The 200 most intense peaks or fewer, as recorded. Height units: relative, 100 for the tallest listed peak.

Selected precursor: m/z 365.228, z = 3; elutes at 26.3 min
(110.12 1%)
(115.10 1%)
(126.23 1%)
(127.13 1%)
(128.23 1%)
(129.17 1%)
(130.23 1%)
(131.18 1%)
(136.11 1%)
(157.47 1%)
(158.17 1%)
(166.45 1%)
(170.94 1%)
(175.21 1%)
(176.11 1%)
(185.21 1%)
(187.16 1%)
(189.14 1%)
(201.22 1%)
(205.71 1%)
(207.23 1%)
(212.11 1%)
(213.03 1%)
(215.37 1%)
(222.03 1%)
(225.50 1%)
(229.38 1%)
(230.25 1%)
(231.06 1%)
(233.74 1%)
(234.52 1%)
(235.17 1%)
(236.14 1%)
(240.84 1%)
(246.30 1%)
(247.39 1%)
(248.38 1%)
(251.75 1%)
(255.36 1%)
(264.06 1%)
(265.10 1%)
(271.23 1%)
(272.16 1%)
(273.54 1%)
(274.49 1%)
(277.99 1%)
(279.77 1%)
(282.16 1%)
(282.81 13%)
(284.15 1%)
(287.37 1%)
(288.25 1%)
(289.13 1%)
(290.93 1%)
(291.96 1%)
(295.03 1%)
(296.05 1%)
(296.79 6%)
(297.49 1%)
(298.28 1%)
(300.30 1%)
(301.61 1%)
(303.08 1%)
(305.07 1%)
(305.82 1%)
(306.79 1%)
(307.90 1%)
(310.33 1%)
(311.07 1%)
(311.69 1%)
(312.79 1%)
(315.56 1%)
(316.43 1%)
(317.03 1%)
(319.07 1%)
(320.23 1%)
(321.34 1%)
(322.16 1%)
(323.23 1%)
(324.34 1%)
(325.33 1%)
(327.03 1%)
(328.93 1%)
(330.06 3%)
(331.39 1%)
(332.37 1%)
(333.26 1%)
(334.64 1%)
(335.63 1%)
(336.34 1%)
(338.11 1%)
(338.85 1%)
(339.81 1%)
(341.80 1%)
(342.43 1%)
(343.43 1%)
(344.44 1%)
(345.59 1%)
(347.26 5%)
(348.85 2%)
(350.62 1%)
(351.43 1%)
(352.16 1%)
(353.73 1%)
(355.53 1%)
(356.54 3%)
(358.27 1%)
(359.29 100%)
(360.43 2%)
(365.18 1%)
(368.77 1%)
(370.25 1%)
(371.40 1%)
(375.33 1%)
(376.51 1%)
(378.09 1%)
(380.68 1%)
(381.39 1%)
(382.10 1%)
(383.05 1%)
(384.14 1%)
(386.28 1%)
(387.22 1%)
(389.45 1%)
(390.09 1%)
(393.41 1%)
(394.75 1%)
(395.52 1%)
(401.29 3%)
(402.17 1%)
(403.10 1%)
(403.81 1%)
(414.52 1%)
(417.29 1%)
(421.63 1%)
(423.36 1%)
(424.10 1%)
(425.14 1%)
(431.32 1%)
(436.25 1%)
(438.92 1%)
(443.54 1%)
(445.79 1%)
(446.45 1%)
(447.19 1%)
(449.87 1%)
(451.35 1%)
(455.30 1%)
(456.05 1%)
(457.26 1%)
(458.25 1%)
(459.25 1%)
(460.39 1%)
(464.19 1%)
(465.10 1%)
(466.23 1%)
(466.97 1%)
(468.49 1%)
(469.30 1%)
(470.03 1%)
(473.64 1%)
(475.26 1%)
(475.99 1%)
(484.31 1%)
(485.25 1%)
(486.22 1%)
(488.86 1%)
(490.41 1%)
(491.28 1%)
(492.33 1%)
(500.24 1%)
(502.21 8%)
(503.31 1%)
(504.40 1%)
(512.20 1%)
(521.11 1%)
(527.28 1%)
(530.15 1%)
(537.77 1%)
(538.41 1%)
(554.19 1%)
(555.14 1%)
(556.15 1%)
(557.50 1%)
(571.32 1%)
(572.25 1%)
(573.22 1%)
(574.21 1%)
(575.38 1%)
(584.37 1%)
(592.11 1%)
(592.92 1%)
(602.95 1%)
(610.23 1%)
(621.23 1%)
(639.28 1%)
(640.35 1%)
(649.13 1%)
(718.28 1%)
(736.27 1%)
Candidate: (tmt)-QPHTILR
Est. probability: 95%
Lower-ranked matches: none found
Elemental formula: C46[13C]4H85N14[15N]O12
Calculated mass: 1092.6607 Da
Share of listed intensity explained: 69%
Bonds covered: 2 of 6
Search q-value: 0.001
Protein match: Synaptogyrin-1 (Syngr1, O55100)
Stretches of unproven order: Q1-H3, I5-R7
Ion assignments: 296.79 b3++, 347.26 b4++, 359.29 prec-H2O+++, 401.29 y3, 402.17 y3 13C, 502.21 y4, 503.31 y4 13C

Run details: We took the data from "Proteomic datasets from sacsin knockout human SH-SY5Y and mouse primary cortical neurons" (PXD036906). Sample organism: Mus musculus. Cleavage enzyme: trypsin. These are CID spectra. Expect fragment mass errors of up to 0.5 m/z.